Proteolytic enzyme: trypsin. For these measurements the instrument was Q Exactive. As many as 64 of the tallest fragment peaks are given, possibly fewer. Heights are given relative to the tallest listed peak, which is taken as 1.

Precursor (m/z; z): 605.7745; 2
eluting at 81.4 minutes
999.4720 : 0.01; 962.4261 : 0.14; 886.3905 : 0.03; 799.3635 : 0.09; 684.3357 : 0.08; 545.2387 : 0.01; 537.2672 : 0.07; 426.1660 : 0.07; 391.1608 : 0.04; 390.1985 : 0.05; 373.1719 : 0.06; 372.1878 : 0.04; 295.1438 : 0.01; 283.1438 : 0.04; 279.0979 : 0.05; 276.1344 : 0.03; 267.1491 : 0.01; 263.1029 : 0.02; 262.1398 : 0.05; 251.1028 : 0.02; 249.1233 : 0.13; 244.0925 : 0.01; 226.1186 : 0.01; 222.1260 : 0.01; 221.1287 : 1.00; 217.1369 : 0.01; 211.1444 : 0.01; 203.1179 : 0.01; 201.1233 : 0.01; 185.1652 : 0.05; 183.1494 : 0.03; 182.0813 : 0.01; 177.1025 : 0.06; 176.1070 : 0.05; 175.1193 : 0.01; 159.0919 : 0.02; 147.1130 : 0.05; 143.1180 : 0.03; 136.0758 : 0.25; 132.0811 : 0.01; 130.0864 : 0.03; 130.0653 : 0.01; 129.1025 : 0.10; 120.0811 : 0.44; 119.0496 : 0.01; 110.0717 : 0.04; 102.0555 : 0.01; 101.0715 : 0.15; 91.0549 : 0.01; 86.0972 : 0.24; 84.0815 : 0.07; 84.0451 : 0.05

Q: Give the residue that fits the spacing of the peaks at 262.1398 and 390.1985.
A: The observed gap, 128.0587, agrees with the residue mass of glutamine (Q), 128.0586.

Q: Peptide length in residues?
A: It contains 9 residues.

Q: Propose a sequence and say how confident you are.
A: TFYDFFQDK
Chance of being right: 99%

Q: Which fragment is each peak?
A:
a2: 221.1287
imm F: 120.0811
imm Y: 136.0758
imm Q: 101.0715
y7: 962.4261
b2: 249.1233
y1-18: 129.1025
y6: 799.3635
y5: 684.3357
int. FYD: 426.1660
y4: 537.2672
imm K-17: 84.0815
y3-17: 373.1719
y3: 390.1985
int. YD: 279.0979
y1: 147.1130
imm Q-17: 84.0451
y2: 262.1398
y3-18: 372.1878
int. FQD: 391.1608
y1-17: 130.0864
int. FQ: 276.1344
int. DF: 263.1029
int. YD-28: 251.1028
int. QD: 244.0925
int. FF-28: 267.1491
int. FF: 295.1438

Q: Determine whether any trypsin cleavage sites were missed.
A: No missed sites.

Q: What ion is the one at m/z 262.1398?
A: m/z 262.1398 is due to y2, that is, the last 2 residues (DK), charge 1+.